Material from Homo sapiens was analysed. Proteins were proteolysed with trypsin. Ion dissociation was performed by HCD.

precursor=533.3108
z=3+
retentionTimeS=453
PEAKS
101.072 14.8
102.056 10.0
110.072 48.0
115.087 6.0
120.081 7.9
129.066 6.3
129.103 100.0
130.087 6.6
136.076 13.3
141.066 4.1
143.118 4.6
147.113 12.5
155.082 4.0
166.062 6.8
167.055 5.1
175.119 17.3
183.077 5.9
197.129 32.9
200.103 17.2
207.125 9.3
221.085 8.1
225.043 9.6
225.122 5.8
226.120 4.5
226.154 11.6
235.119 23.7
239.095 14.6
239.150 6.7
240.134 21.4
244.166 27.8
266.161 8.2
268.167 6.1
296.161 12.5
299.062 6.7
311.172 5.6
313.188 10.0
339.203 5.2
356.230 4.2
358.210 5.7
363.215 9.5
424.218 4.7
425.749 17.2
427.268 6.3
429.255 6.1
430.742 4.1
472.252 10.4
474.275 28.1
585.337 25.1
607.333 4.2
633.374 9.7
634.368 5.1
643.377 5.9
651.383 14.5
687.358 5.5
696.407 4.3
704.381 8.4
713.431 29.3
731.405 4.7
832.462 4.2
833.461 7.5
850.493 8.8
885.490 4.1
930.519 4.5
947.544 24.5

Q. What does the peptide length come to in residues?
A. 14 residues long.

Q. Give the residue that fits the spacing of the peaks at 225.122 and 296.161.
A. Peak-to-peak difference 71.039; matches alanine (A), residue mass 71.037.

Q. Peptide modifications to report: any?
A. Yes - cyclisation to pyroglutamate on the N-terminus.

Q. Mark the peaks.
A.
  147.113 y1 +K
  244.166 y2 +P
  358.210 y3 +N
  472.252 y4 +N
  585.337 y5 +L
  713.431 y6 +K
  850.493 y7 +H
  425.749 y7 2+
  947.544 y8 +P
  474.275 y8 2+
  225.122 b2 +[-17.0265]-QL
  296.161 b3 +A
  424.218 b4 +Q
  651.383 b6 +KV
  885.490 b8 +PH
  129.103 y1-H2O
  130.087 y1-NH3
  226.154 y2-H2O
  696.407 y6-NH3
  833.461 y7-NH3
  930.519 y8-NH3
  643.377 y11-NH3 2+
  633.374 b6-H2O
  731.405 b7-NH3
  197.129 a2
  268.167 a3
  200.103 int. AQ
  207.125 int. PH-CO
  235.119 int. PH
  266.161 int. HK
  313.188 int. LAQ
  356.230 int. QKV
  363.215 int. PHK
  427.268 int. AQKV
  704.381 int. PHKLNN
  101.072 Q immonium
  110.072 H immonium

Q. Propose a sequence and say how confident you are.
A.
1. [-17.0265]-QLAQKVPHKLNNPK | 0.99

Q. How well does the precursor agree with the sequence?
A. Calc. m/z 533.3106, error +0.4 ppm.